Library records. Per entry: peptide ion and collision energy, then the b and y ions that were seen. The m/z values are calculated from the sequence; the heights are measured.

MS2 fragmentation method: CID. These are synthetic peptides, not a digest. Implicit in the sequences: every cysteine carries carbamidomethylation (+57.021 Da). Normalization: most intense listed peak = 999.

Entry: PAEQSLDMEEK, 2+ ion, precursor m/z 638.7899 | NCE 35
276.155 185 y2
298.140 277 b3
326.136 1 y5^2
405.198 89 y3
426.194 313 y7^2
426.198 313 b4
490.224 16 y8^2
513.230 109 b5
536.238 689 y4
554.745 51 y9^2
590.264 33 y10^2
626.314 96 b6
651.265 515 y5
741.341 488 b7
764.349 443 y6
851.382 999 y7
872.382 81 b8
979.440 493 y8
1001.424 305 b9
1108.483 986 y9
1130.467 150 b10
1179.520 412 y10

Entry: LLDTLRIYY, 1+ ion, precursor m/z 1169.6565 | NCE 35
342.202 3 b3
345.145 1 y2
443.250 21 b4
458.229 3 y3
556.334 21 b5
614.330 18 y4
712.435 155 b6
727.414 40 y5
825.519 45 b7
828.461 999 y6
943.488 77 y7
988.583 115 b8
1056.572 9 y8

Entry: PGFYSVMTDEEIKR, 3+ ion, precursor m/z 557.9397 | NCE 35
155.081 1 b2
175.119 51 y1
208.653 17 y3^2
273.174 24 y4^2
302.150 107 b3
303.214 76 y2
337.695 81 y5^2
395.209 42 y6^2
416.298 168 y3
445.733 141 y7^2
465.213 77 b4
511.253 230 y8^2
545.341 296 y4
552.245 40 b5
560.787 9 y9^2
604.303 439 y10^2
651.314 105 b6
674.383 136 y5
685.835 516 y11^2
749.350 10 b13^2
759.369 642 y12^2
782.354 51 b7
787.880 999 y13^2
789.410 316 y6
883.402 10 b8
890.458 204 y7
998.429 45 b9
1021.498 101 y8
1120.567 10 y9
1127.471 7 b10
1207.599 19 y10
1256.514 12 b11
1369.598 4 b12
1370.662 5 y11

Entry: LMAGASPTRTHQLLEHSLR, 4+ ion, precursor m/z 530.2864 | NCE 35
171.436 14 y4^3
175.119 44 y1
188.121 4 y3^2
214.450 8 y5^3
245.132 302 b2
252.145 6 y6^3
256.651 15 y4^2
288.203 21 y2
289.840 7 y7^3
316.169 70 b3
321.172 4 y5^2
332.526 9 y8^3
373.190 28 b4
375.194 36 b11^3
375.235 36 y3
378.212 23 y9^3
411.895 30 y10^3
434.256 28 y7^2
443.234 42 b9^2
444.228 51 b5
455.575 51 b13^3
463.928 47 y11^3
493.270 38 b14^3
493.758 38 b10^2
497.611 49 y12^3
498.285 672 y8^2
512.294 378 y4
529.962 5 y13^3
536.284 7 b15^3
558.973 201 y14^3
562.287 31 b11^2
566.815 44 y9^2
582.652 42 y15^3
601.659 999 y16^3
610.981 22 b17^3
617.339 75 y10^2
641.337 48 y5
648.676 28 b18^3
682.859 352 b13^2
695.389 136 y11^2
729.360 16 b8
739.401 32 b14^2
745.913 79 y12^2
754.421 22 y6
794.439 82 y13^2
867.505 26 y7
872.452 10 b16^2
873.474 2 y15^2
885.461 7 b9
901.985 3 y16^2
937.503 3 y17^2
972.510 2 b18^2
986.509 1 b10
995.563 6 y8
1132.622 1 y9

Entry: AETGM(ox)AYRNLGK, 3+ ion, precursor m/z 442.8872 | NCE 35
147.113 1 y1
159.113 1 y3^2
201.087 98 b2
204.134 1 y2
216.134 1 y4^2
294.185 1 y5^2
302.135 11 b3
317.218 1 y3
359.156 1 b4
411.235 4 y7^2
431.261 398 y4
448.700 1 b8^2
484.753 4 y8^2
513.263 56 y9^2
562.264 1 b10^2
563.787 999 y10^2
577.229 2 b6
587.362 2 y5
590.774 7 b11^2
628.309 39 y11^2
740.292 1 b7
750.426 1 y6

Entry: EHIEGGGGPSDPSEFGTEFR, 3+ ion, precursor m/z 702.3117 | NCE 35
267.109 20 b2
305.153 4 y5^2
322.187 136 y2
340.654 5 b7^2
378.687 32 y6^2
380.193 35 b3
417.691 22 b9^2
443.209 26 y7^2
451.230 87 y3
461.207 66 b10^2
486.725 19 y8^2
518.720 571 b11^2
535.251 999 y9^2
552.278 117 y4
566.257 20 b5
567.247 29 b12^2
592.765 220 y10^2
609.299 516 y5
610.763 218 b13^2
623.278 42 b6
675.284 374 b14^2
680.300 79 b7
684.807 199 y12^2
713.318 49 y13^2
737.321 179 b8
741.828 17 y14^2
748.818 571 b15^2
756.367 506 y6
770.339 30 y15^2
777.329 130 b16^2
798.850 58 y16^2
827.853 110 b17^2
863.371 28 y17^2
885.410 103 y7
892.374 237 b18^2
919.913 22 y18^2
921.406 134 b10
965.908 80 b19^2
972.442 77 y8
988.443 6 y19^2
1036.433 643 b11
1069.495 540 y9
1133.486 2 b12
1184.522 58 y10
1220.518 21 b13
1271.554 20 y11
1349.560 25 b14

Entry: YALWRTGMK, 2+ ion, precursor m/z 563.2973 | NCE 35
235.108 310 b2
278.153 30 y2
296.665 1 y5^2
335.175 41 y3
345.690 1 b5^2
348.192 64 b3
389.705 67 y6^2
424.724 11 b7^2
436.222 149 y4
446.247 999 y7^2
481.766 476 y8^2
490.245 23 b8^2
534.271 36 b4
592.324 268 y5
690.372 144 b5
778.403 758 y6
791.420 48 b6
848.441 90 b7
891.487 555 y7
962.524 99 y8
979.482 389 b8